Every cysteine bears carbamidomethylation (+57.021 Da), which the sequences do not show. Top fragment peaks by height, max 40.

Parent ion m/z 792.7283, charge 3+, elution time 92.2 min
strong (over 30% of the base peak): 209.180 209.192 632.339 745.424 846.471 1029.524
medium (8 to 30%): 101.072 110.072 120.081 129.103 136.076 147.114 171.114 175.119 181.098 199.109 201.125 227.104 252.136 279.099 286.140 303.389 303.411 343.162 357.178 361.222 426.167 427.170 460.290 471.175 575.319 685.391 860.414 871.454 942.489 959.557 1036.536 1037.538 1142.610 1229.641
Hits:
1. ASTTAGKDQPEEDSLTIGDVSVR (0.90)
Modifications: none; Chemical formula: C97H162N28O41; Theoretical neutral mass: 2375.1452 Da; Precursor mass error: +7.5 ppm; Protein match: von Willebrand factor A domain-containing protein 8 (c12.2, M9PHH0); Protein positions: 28-50; Termini: one end was not made by the enzyme; Stretches of unproven order: A1-Q9, P10-S14, S21-V22
Identified fragments: 632.339 is y6, 846.471 is y8, 745.424 is y7, 460.290 is y4, 860.414 is b9, 175.119 is y1, 286.140 is int(IGD), 343.162 is b4-H2O, 471.175 is int(PEED), 959.557 is y9, 575.319 is y5, 101.072 is imm(Q), 361.222 is y3

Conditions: The sample was sourced from Drosophila melanogaster. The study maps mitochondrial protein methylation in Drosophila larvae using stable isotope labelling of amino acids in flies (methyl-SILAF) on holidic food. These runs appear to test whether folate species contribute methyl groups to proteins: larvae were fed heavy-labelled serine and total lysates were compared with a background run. Protease used: trypsin. Which fragmentation method? HCD.